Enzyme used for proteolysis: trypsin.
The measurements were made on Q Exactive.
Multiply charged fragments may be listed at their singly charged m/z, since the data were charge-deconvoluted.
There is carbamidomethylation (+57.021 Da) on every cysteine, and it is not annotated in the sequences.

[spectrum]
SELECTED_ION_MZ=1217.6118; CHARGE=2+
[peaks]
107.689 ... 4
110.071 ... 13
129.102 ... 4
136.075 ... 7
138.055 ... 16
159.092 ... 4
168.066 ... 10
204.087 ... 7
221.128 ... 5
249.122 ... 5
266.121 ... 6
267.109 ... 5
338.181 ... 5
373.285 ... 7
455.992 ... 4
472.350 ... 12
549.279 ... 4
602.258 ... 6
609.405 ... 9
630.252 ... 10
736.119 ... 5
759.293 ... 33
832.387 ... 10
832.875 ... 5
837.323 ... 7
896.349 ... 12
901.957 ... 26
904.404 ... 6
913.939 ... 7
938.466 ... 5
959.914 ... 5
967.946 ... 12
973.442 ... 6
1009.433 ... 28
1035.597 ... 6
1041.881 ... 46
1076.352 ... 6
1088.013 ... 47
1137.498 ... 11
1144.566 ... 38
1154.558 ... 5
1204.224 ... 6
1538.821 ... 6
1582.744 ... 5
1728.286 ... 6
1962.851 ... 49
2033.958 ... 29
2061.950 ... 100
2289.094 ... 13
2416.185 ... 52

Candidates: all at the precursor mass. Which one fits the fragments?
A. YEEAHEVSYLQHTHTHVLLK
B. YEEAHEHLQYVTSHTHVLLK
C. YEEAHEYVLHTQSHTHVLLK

B, i.e. YEEAHEHLQYVTSHTHVLLK. Matching the b and y ions to the spectrum gives 9 for A, 13 for B and 9 for C.

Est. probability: 99%
Marked peaks: immonium H (110.07), y_1-H2O (129.10), immonium Y (136.08), internal HE (267.11), internal THV (338.18), y_3 (373.29), y_4 (472.35), a_5 (602.26), y_5 (609.41), b_5 (630.25), b_6 (759.29), b_7 (896.35), b_15-H2O++ (904.40), b_16-NH3++ (973.44), b_8 (1009.43), y_9 (1035.60), b_18++ (1088.01), b_9 (1137.50), b_19++ (1144.57), b_16 (1962.85), a_17 (2033.96), b_17 (2061.95)